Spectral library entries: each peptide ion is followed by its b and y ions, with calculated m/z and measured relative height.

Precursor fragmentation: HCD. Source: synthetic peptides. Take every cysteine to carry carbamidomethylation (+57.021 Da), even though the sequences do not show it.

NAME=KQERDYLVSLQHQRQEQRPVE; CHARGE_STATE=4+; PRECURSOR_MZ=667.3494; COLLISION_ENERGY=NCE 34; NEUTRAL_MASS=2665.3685
m/z|intensité [%]|attribution
148.060|7|y1
247.129|2|y2
257.161|2|b2
329.169|15|b5 2+
344.182|10|y3
386.203|2|b3
410.701|17|b6 2+
436.225|6|y10 3+
454.245|7|b11 3+
467.243|40|b7 2+
500.283|2|y4
516.606|4|y12 3+
516.777|15|b8 2+
521.275|6|y8 2+
545.617|11|y13 3+
560.293|7|b9 2+
578.640|5|y14 3+
585.305|14|y9 2+
616.334|1|y15 3+
616.835|2|b10 2+
628.341|15|y5
637.338|2|b15 3+
653.834|38|y10 2+
657.331|6|b5
680.352|2|b16 3+
717.863|32|y11 2+
723.038|1|b17 3+
749.394|1|b12 2+
757.384|3|y6
761.065|5|y18 3+
774.406|21|y12 2+
804.079|16|y19 3+
817.922|100|y13 2+
820.395|7|b6
846.765|43|y20 3+
867.456|43|y14 2+
885.442|3|y7
923.998|6|y15 2+
933.479|12|b7
1005.529|5|y16 2+
1032.547|2|b8
1063.043|1|y17 2+
1119.579|1|b9
$$$$

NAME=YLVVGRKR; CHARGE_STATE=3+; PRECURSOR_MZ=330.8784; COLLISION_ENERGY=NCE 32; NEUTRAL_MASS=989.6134
m/z|intensité [%]|attribution
175.119|63|y1
258.672|7|y4 2+
277.155|4|b2
303.214|11|y2
308.206|40|y5 2+
357.740|100|y6 2+
414.282|65|y7 2+
459.315|8|y3
516.336|16|y4
615.405|20|y5
714.473|4|y6
$$$$

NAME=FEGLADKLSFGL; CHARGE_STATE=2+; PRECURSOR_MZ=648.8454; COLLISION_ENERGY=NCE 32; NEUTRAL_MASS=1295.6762
m/z|intensité [%]|attribution
132.102|14|y1
189.123|38|y2
277.118|96|b2
334.140|100|b3
336.192|10|y3
423.224|12|y4
447.224|5|b4
481.253|4|b9 2+
664.403|17|y6
779.430|33|y7
850.467|60|y8
874.467|11|b8
961.499|12|b9
963.551|7|y9
1020.572|71|y10
1149.615|8|y11
$$$$

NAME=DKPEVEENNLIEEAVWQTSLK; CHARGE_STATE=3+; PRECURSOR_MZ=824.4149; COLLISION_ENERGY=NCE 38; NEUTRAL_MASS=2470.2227
m/z|intensité [%]|attribution
147.113|48|y1
244.129|26|b2
260.197|23|y2
347.229|37|y3
448.277|63|y4
470.225|9|b4
471.214|10|b8 2+
528.236|18|b9 2+
569.293|25|b5
576.335|41|y5
584.778|14|b10 2+
762.414|100|y6
827.378|20|b7
861.483|34|y7
932.520|33|y8
941.421|22|b8
1055.464|66|b9
1061.563|22|y9
1168.548|47|b10
1190.605|35|y10
1303.689|16|y11
$$$$

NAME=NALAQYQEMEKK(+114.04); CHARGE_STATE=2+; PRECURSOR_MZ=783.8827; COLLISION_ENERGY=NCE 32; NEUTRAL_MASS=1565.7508
m/z|intensité [%]|attribution
186.087|82|b2
261.156|38|y1
299.171|100|b3
370.208|24|b4
389.251|66|y2
518.293|30|y3
649.334|23|y4
661.330|15|b6
778.376|37|y5
906.435|20|y6
1069.498|75|y7
1197.557|37|y8
1268.594|74|y9
$$$$

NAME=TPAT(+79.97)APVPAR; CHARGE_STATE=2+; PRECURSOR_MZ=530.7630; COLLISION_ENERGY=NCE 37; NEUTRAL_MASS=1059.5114
m/z|intensité [%]|attribution
175.119|16|y1
199.108|18|b2
270.169|8|y5 2+
343.209|19|y3
442.277|5|y4
480.239|10|y9 2+
539.330|100|y5
610.367|33|y6
$$$$

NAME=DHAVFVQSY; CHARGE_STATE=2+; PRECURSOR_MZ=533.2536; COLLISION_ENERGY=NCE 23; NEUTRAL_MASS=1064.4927
m/z|intensité [%]|attribution
182.081|52|y1
253.093|7|b2
269.113|100|y2
324.130|9|b3
335.171|12|b6 2+
397.172|12|y3
399.201|22|b7 2+
423.199|27|b4
442.717|17|b8 2+
496.240|2|y4
570.267|45|b5
643.309|2|y5
669.336|65|b6
797.394|75|b7
884.426|27|b8
$$$$

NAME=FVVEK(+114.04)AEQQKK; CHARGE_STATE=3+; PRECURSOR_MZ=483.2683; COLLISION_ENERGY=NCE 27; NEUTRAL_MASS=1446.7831
m/z|intensité [%]|attribution
147.113|2|y1
247.144|12|b2
275.208|1|y2
487.275|8|y7 2+
531.325|1|y4
551.796|13|y8 2+
601.330|100|y9 2+
650.865|18|y10 2+
660.367|3|y5
731.405|5|y6
973.543|3|y7
$$$$

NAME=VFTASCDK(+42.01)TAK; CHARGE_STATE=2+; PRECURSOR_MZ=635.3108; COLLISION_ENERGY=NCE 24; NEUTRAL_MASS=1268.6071
m/z|intensité [%]|attribution
147.113|4|y1
218.150|4|y2
247.144|58|b2
319.198|6|y3
348.192|23|b3
419.229|4|b4
426.200|8|y7 2+
461.719|3|y8 2+
489.303|5|y4
506.261|2|b5
512.242|36|y9 2+
585.777|20|y10 2+
604.330|7|y5
764.361|19|y6
851.393|60|y7
922.430|42|y8
951.424|1|b8
1023.478|100|y9
1170.546|6|y10
$$$$

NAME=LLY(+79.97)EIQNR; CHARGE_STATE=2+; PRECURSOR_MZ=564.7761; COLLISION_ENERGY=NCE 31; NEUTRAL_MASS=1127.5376
m/z|intensité [%]|attribution
175.119|6|y1
227.175|17|b2
289.162|10|y2
417.220|20|y3
470.205|11|b3
508.234|33|y7 2+
530.305|18|y4
599.248|9|b4
659.347|28|y5
712.332|1|b5
902.377|100|y6
1015.461|17|y7
$$$$

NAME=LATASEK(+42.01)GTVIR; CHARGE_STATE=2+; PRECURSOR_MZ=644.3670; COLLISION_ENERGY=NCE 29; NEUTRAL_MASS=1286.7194
m/z|intensité [%]|attribution
175.119|16|y1
185.128|36|b2
286.176|21|b3
288.203|11|y2
357.213|4|b4
358.227|3|y6 2+
387.271|8|y3
422.748|3|y7 2+
466.264|17|y8 2+
488.319|7|y4
501.783|6|y9 2+
545.341|54|y5
552.306|17|y10 2+
573.288|2|b6
587.825|3|y11 2+
715.446|42|y6
844.489|31|y7
931.521|100|y8
1002.558|45|y9
1103.605|41|y10
1174.643|10|y11
$$$$